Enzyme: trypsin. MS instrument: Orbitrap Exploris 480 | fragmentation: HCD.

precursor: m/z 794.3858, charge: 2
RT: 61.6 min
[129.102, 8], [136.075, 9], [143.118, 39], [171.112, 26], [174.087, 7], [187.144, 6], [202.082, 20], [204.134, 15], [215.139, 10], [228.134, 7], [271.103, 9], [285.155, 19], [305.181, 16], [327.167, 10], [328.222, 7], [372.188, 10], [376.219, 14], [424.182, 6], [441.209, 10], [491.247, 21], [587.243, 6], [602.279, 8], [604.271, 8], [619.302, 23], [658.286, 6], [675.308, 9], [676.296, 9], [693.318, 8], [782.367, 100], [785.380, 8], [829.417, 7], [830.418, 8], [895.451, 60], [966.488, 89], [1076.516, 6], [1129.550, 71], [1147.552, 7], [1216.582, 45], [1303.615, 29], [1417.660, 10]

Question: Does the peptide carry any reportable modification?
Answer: No, none.

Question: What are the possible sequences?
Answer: GLNSSYAIYQDATGK (99%)

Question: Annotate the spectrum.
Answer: 129.102 y1-H2O, 136.075 imm. Y, 143.118 a2, 171.112 b2, 174.087 NS-CO internal, 202.082 NS internal, 204.134 y2, 228.134 LN internal, 285.155 b3, 305.181 y3, 372.188 b4, 376.219 y4, 441.209 b5-H2O, 491.247 y5, 602.279 y6-NH3, 604.271 b6-H2O, 619.302 y6, 675.308 b7-H2O, 676.296 b7-NH3, 693.318 b7, 782.367 y7, 785.380 precursor-H2O++, 895.451 y8, 966.488 y9, 1129.550 y10, 1216.582 y11, 1303.615 y12, 1417.660 y13

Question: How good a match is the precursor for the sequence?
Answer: theoretical_mz=794.3861; error=-0.4 ppm.